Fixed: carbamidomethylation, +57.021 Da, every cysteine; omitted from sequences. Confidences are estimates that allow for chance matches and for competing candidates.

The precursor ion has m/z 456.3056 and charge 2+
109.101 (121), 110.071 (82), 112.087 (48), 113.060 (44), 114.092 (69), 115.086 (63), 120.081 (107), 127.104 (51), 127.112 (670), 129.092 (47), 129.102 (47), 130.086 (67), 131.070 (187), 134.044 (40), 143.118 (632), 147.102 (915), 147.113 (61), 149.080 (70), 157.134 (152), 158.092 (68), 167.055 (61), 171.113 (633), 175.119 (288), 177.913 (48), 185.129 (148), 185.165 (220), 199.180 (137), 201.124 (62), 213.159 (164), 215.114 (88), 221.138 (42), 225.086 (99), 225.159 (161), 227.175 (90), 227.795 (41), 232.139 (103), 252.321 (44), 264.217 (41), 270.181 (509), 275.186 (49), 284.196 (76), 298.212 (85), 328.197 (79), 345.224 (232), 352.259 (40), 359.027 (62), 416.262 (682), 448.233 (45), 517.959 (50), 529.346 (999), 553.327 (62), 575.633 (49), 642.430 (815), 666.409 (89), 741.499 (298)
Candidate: GLVLLALGR - 99%
Mods: none
Calculated monoisotopic mass: 910.5964 Da
Precursor error: +0.3 ppm
Share of listed intensity explained: 63%
Bond coverage: 7 of 8
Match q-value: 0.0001
Source protein: Uncharacterized protein (CHLRE_05g238260v5, A0A2K3DSY9)
Residues: 489-497
Neutral mass: 910.597 Da
Residues the ladder does not order: G1-L2
Fragment ions: 112.087 imm(R-NH3); 143.118 a2; 157.134 int LA-CO; 158.092 y1-NH3; 171.113 b2; 175.119 y1; 185.129 int LA; 185.165 int LV-CO; 199.180 int LL-CO; 213.159 int LV; 215.114 y2-NH3; 227.175 int LL; 232.139 y2; 270.181 b3; 298.212 int LLA; 328.197 y3-NH3; 345.224 y3; 416.262 y4; 529.346 y5; 642.430 y6; 741.499 y7

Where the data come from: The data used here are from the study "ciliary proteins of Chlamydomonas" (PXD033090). organism=Chlamydomonas reinhardtii. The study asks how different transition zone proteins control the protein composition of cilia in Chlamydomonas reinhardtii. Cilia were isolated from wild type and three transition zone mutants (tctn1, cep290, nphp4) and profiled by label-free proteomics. Conditions of this sample: strain: 21gr (CC-1690, mt+); genotype: wild type; material: cilia. enzyme=trypsin. The spectra come from Q Exactive HF, and fragmentation was by HCD.